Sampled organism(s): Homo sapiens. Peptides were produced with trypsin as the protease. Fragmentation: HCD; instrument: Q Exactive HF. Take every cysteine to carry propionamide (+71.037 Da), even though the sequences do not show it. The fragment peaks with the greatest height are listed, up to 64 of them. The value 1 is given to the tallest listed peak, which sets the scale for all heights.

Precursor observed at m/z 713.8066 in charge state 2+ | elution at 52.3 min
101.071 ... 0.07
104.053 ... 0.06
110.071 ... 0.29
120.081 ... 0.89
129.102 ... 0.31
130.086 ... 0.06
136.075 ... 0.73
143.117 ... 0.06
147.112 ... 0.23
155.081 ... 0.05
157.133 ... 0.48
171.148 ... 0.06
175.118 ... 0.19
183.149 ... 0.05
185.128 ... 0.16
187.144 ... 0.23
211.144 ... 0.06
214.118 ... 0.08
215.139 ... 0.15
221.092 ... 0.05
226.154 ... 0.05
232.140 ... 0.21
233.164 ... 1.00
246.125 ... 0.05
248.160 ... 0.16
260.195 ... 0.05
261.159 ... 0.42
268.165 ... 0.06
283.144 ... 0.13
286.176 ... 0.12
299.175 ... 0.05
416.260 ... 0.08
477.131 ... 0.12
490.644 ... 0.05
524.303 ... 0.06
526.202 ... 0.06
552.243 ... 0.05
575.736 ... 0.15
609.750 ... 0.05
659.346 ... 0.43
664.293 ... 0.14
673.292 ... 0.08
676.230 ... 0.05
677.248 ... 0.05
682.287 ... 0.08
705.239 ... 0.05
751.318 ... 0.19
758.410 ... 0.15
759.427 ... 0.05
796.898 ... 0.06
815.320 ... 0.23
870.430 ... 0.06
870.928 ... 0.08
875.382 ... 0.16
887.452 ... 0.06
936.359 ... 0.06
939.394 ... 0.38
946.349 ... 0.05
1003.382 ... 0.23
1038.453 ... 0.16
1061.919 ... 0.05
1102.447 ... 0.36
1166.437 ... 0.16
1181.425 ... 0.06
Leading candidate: LFYGMSSEM(ox)AM(ox)K, high
Modifications: oxidation on M9 and oxidation on M11 | Calculated mass: 1425.5978 Da | Mass error: +0.6 ppm | Matched intensity: 48% | Backbone bonds with an ion: 5 of 11 | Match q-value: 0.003 | Source protein: GMP reductase 2 (GMPR2, Q9P2T1) | Position in protein: 265-276 | Species: Homo sapiens | Neutral mass: 1425.599 Da
What each peak is: {"imm. M": 104.053, "imm. F": 120.081, "y1-H2O+": 129.102, "y1-NH3+": 130.086, "imm. Y": 136.075, "y1+": 147.112, "a2+": 233.164, "b2+": 261.159, "y6-CH4SO+": 664.293, "y7-CH4SO+": 751.318, "y7+": 815.320, "y8+": 946.349, "y9+": 1003.382, "y10-CH4SO+": 1102.447, "y10+": 1166.437}